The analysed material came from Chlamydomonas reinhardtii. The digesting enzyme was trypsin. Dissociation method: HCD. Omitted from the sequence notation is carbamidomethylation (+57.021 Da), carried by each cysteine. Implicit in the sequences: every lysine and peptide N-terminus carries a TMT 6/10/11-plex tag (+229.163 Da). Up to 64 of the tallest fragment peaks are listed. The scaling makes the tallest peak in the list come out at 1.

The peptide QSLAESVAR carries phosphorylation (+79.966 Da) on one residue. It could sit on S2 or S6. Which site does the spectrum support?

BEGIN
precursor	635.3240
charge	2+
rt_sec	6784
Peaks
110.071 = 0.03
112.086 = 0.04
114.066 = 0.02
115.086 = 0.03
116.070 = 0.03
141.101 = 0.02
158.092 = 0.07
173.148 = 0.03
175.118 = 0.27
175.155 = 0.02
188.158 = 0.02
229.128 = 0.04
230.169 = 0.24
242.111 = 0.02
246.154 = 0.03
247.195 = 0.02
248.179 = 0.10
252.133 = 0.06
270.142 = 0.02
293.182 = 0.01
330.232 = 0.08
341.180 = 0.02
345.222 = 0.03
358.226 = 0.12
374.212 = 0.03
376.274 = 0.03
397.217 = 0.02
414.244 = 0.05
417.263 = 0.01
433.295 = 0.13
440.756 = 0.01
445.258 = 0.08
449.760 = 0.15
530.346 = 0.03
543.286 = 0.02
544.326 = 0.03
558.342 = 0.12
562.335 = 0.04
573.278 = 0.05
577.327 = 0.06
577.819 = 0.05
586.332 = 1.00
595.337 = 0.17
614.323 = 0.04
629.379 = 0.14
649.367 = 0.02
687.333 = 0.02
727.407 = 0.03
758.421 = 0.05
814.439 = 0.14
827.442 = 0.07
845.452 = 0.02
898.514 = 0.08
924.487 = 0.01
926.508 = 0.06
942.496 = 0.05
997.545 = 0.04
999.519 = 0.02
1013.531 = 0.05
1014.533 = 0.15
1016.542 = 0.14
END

S6 fits b2 at 445.258, b3 at 558.342 and b4 at 629.379; the alternative, S2, fails to. Assigned site S6: QSLAES[Phospho]VAR.

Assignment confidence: very high
Assigned peaks:
- 175.118: y1 +R
- 246.154: y2 +A
- 345.222: y3 +V
- 358.226: b1 +Q
- 445.258: b2 +S
- 558.342: b3 +L
- 629.379: b4 +A
- 758.421: b5 +E
- 158.092: y1-NH3
- 229.128: y2-NH3
- 414.244: y4-H3PO4
- 543.286: y5-H3PO4
- 614.323: y6-H3PO4
- 727.407: y7-H3PO4
- 814.439: y8-H3PO4
- 827.442: b6-H3PO4
- 926.508: b7-H3PO4
- 997.545: b8-H3PO4
- 330.232: a1
- 417.263: a2
- 530.346: a3
- 586.332: precursor-H3PO4(2+)
- 112.086: imm R-NH3
- 230.169: cleaved tag